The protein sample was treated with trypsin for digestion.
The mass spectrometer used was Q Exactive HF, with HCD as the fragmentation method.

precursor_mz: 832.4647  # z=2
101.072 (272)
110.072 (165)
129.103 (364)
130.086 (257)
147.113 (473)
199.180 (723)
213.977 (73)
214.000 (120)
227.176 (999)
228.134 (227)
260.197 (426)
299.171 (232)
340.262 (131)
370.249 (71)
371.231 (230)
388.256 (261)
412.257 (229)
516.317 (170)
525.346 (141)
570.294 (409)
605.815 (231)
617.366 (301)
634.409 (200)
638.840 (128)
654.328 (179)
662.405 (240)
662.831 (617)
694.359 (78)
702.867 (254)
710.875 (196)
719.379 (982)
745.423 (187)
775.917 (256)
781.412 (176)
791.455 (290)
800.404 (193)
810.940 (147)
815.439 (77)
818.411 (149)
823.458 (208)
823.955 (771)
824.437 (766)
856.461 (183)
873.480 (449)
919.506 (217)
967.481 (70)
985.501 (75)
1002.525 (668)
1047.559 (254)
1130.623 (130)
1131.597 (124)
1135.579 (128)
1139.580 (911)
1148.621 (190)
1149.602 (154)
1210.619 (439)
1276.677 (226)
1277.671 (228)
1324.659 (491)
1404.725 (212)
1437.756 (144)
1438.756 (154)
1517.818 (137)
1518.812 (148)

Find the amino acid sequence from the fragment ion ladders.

Precursor m/z = 832.4647, charge = 2+, neutral mass = 1662.915 Da.

y ladder (C-terminus first), start = water + proton (19.018):
y1 147.113: +128.095 = K
y2 260.197: +113.084 = L/I
y3 388.256: +128.059 = Q
y4 516.317: +128.061 = Q
y5 617.366: +101.049 = T
y6 745.423: +128.057 = Q
y7 873.480: +128.057 = Q
y8 1002.525: +129.045 = E
y9 1139.580: +137.055 = H
y10 1210.619: +71.039 = A
y11 1324.659: +114.040 = N
y12 1437.756: +113.097 = L/I
Last y ion to whole peptide (MH+): 226.17 = perhaps L/I + L/I

b series, N-terminal end first, starting from the mass of a proton (1.007):
b2 227.176: +226.169 = perhaps L/I + L/I
b3 340.262: +113.086 = L/I
b5 525.346: +185.084 = a mass that would fit A + N, or G + Q
b6 662.405: +137.059 = H
b7 791.455: +129.050 = E
b8 919.506: +128.051 = Q
b9 1047.559: +128.053 = Q
b10 1148.621: +101.062 = T
b11 1276.677: +128.056 = Q
b12 1404.725: +128.048 = Q
b13 1517.818: +113.093 = L/I
From the last b ion up to MH+ less water: 128.09 = K

These steps get as far as [226.169]LNAHEQQTQQLK, leaving the gaps open. Mass does not tell L from I, so L stands for either.

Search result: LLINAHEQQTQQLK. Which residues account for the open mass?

LL weighs 226.168, for the gap of 226.169.
Its calculated mass is 1662.905 Da, and the precursor gives 1662.915.

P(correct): 0.99
Peaks accounted for: 147.113 [y1] | 260.197 [y2] | 388.256 [y3] | 516.317 [y4] | 617.366 [y5] | 745.423 [y6] | 873.480 [y7] | 1002.525 [y8] | 1139.580 [y9] | 570.294 [y9^2+] | 1210.619 [y10] | 605.815 [y10^2+] | 1324.659 [y11] | 662.831 [y11^2+] | 1437.756 [y12] | 719.379 [y12^2+] | 775.917 [y13^2+] | 227.176 [b2] | 340.262 [b3] | 525.346 [b5] | 662.405 [b6] | 791.455 [b7] | 919.506 [b8] | 1047.559 [b9] | 1148.621 [b10] | 1276.677 [b11] | 638.840 [b11^2+] | 1404.725 [b12] | 702.867 [b12^2+] | 1517.818 [b13] | 129.103 [y1-H2O] | 130.086 [y1-NH3] | 370.249 [y3-H2O] | 371.231 [y3-NH3] | 856.461 [y7-NH3] | 985.501 [y8-NH3] | 654.328 [y11-NH3^2+] | 710.875 [y12-NH3^2+] | 1131.597 [b10-NH3] | 694.359 [b12-NH3^2+] | 199.180 [a2] | 634.409 [a6] | 823.458 [precursor-H2O^2+] | 823.955 [precursor-NH3^2+] | 228.134 [internal-IN] | 299.171 [internal-INA] | 412.257 [internal-LINA] | 101.072 [immonium Q] | 110.072 [immonium H] | 1277.671 [b11 isotope] | 1438.756 [y12 isotope] | 1518.812 [b13 isotope]